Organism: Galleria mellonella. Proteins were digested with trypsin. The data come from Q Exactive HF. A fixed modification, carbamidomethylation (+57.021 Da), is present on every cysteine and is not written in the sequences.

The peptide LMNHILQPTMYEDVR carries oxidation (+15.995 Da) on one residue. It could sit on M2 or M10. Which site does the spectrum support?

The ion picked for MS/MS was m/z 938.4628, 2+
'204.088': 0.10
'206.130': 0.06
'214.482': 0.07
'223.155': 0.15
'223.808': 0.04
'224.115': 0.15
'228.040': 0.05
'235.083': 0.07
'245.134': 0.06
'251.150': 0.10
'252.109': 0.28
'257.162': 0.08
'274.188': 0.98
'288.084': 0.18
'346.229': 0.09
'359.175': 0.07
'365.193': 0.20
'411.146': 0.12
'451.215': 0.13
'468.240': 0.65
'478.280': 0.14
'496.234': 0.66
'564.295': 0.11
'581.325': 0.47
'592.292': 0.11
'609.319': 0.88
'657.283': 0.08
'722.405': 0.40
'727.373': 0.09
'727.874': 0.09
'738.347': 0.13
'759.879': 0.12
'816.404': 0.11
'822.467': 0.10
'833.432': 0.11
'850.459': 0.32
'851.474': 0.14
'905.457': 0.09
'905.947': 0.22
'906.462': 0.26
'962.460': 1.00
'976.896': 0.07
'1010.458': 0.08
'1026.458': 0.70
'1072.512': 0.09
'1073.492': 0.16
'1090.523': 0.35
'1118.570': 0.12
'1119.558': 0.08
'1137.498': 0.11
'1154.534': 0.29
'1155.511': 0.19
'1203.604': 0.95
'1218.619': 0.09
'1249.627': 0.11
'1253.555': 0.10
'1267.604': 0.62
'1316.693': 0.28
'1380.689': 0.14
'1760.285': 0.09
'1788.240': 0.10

M10 fits b4+ at 496.234, b5+ at 609.319 and y8+ at 1026.458; the alternative, M2, fails to. Localized to M10: LMNHILQPTM[+15.9949]YEDVR.

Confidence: 99%
Peak identities: 223.155 internal HI-CO | 224.115 internal NH-CO | 245.134 b2+ | 251.150 internal HI | 252.109 internal NH | 257.162 y2-NH3+ | 274.188 y2+ | 359.175 b3+ | 365.193 internal NHI | 468.240 a4+ | 478.280 internal NHIL | 496.234 b4+ | 581.325 a5+ | 592.292 b5-NH3+ | 609.319 b5+ | 722.405 b6+ | 816.404 y13++ | 822.467 a7+ | 833.432 b7-NH3+ | 850.459 b7+ | 906.462 prec-CH4SO++ | 962.460 y8-CH4SO+ | 1026.458 y8+ | 1090.523 y9-CH4SO+ | 1137.498 y9-NH3+ | 1154.534 y9+ | 1203.604 y10-CH4SO+ | 1267.604 y10+ | 1316.693 y11-CH4SO+ | 1380.689 y11+